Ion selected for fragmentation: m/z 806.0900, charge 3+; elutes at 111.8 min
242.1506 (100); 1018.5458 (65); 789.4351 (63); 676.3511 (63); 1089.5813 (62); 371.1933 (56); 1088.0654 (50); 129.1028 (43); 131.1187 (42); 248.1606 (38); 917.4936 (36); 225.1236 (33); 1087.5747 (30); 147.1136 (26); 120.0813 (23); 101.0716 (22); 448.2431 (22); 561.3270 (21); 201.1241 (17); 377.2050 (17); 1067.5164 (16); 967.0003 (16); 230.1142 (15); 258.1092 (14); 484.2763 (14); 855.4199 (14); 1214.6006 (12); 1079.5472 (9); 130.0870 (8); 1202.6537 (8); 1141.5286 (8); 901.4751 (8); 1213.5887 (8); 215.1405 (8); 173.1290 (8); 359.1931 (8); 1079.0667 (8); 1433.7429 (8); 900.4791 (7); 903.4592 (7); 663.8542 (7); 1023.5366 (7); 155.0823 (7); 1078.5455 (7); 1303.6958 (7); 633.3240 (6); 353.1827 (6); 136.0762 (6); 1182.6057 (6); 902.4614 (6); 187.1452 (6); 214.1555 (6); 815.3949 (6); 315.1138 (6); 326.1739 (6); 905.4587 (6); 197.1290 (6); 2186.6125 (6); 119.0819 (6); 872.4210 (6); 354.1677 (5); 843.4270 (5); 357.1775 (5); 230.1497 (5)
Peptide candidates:
#1 IQELQ[+0.9840]NEKETLATQLDLAETK (confidence 0.60)
#2 IQELQN[+0.9840]EKETLATQLDLAETK (confidence 0.35)
The doubt is over which residue is modified.
Species: Homo sapiens | Observed mass: 2415.248 Da
Fragment ions under the best match:
147.1136	y1
248.1606	y2
377.2050	y3
448.2431	y4
561.3270	y5
676.3511	y6
789.4351	y7
917.4936	y8
1018.5458	y9
1089.5813	y10
1202.6537	y11
1303.6958	y12
902.4614	y16 2+
967.0003	y17 2+
1023.5366	y18 2+
1088.0654	y19 2+
242.1506	b2
371.1933	b3
484.2763	b4
1214.6006	b10
129.1028	y1-H2O
130.0870	y1-NH3
230.1497	y2-H2O
359.1931	y3-H2O
900.4791	y8-NH3
1079.0667	y19-H2O 2+
1079.5472	y19-NH3 2+
225.1236	b2-NH3
353.1827	b3-H2O
354.1677	b3-NH3
214.1555	a2
187.1452	internal TL-CO
197.1290	internal TL-H2O
215.1405	internal TL
230.1142	internal TQ
258.1092	internal QE
357.1775	internal LQ[+0.9840]N
101.0716	Imm-Q
901.4751	y8-NH3 isotope

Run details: Source species: Homo sapiens. Experimental condition: material: cell line. The peptides result from digestion with trypsin. Fragmentation = HCD.